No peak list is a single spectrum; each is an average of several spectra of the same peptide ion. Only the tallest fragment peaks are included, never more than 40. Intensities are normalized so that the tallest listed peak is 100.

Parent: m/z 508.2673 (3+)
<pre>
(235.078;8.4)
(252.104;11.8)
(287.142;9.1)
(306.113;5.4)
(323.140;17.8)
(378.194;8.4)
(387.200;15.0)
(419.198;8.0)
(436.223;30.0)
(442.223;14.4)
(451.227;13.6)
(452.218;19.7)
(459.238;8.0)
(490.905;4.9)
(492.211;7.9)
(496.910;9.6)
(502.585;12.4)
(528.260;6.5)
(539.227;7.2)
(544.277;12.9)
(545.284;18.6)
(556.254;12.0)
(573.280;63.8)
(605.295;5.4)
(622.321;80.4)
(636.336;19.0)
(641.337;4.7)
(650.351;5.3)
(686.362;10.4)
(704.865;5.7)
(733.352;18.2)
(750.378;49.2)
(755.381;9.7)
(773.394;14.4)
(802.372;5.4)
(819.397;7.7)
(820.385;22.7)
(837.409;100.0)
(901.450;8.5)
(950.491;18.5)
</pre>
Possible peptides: {"NHAIHISQLGGGYR": "99%"}
Modified residues: none
Share of listed intensity explained: 93%
Fragment ions: 452.22 is y4 | 622.32 is y6 | 750.38 is y7 | 837.41 is y8 | 950.49 is y9 | 544.28 is y10(2+) | 636.34 is y12(2+) | 704.87 is y13(2+) | 252.10 is b2 | 323.14 is b3 | 436.22 is b4 | 573.28 is b5 | 287.14 is b5(2+) | 686.36 is b6 | 773.39 is b7 | 387.20 is b7(2+) | 901.45 is b8 | 451.23 is b8(2+) | 492.21 is y5-NH3 | 605.30 is y6-NH3 | 733.35 is y7-NH3 | 819.40 is y8-H2O | 820.39 is y8-NH3 | 235.08 is b2-NH3 | 306.11 is b3-NH3 | 556.25 is b5-NH3 | 755.38 is b7-H2O | 378.19 is b7-H2O(2+) | 442.22 is b8-H2O(2+) | 545.28 is a5 | 502.59 is p-NH3(3+) | 459.24 is int(HAIH)

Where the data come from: This sample is of Zea mays origin. Peptides were fragmented with CID.